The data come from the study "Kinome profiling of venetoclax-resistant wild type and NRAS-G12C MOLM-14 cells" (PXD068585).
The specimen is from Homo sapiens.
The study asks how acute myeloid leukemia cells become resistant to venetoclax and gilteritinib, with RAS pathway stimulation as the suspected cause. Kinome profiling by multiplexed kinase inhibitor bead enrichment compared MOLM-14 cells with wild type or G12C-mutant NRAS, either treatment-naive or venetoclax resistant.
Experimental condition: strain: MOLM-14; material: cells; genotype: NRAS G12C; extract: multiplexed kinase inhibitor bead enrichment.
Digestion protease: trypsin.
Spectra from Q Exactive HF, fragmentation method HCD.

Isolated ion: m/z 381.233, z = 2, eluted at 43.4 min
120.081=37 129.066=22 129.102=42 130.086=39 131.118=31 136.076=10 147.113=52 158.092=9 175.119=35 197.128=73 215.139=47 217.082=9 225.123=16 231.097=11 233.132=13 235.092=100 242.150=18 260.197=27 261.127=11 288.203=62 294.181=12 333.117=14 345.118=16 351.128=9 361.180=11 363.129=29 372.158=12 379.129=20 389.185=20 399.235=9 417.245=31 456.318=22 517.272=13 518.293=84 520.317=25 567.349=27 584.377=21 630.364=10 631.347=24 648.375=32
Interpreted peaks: y1 +K at 147.11, y2 +L at 260.20, y4 +M(ox)L at 520.32, y6 +AG at 648.38, b3 +IAG at 242.15, b4 +M(ox) at 389.19, y1-H2O at 129.10, y1-NH3 at 130.09, y4-CH4SO at 456.32, y6-CH4SO at 584.38, y6-NH3 at 631.35
Top candidate: IAGM(ox)LLK
Assignment confidence: secure
Share of listed intensity explained: 29%
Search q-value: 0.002
Source protein: Mitogen-activated protein kinase kinase kinase 4 (MAP3K4, Q9Y6R4)
Residues: 754-760
Taxon: Homo sapiens
Precursor neutral mass: 760.451 Da
Peptide ends: one end was not made by the enzyme
Order not shown by the fragments: A2-G3